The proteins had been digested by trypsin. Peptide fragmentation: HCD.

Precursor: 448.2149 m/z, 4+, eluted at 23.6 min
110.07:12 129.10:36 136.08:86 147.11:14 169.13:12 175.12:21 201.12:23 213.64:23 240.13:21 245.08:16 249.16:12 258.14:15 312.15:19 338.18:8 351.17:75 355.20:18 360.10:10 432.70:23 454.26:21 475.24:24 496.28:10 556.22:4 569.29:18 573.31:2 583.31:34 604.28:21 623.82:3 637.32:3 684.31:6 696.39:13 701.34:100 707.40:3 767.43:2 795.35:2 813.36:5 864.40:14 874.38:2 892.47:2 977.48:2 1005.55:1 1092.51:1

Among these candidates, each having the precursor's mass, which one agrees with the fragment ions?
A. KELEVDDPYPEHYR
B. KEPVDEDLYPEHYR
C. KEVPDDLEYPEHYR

The peptide is KEPVDEDLYPEHYR (B). A count of matched b and y ions gives 9 for A, 15 for B and 12 for C.

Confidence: 99%
Interpreted peaks: 701.34 y5 | 136.08 imm Y | 351.17 y5^2 | 475.24 y3 | 432.70 y6^2 | 175.12 y1 | 454.26 b4 | 240.13 b2-H2O | 604.28 y4 | 312.15 internal PVD | 569.29 b5 | 355.20 b3 | 245.08 internal DE | 258.14 b2 | 864.40 y6 | 110.07 imm H | 360.10 internal DED | 338.18 y2 | 684.31 y5-NH3 | 813.36 b7 | 556.22 internal PVDED | 795.35 b7-H2O | 977.48 y7 | 1092.51 y8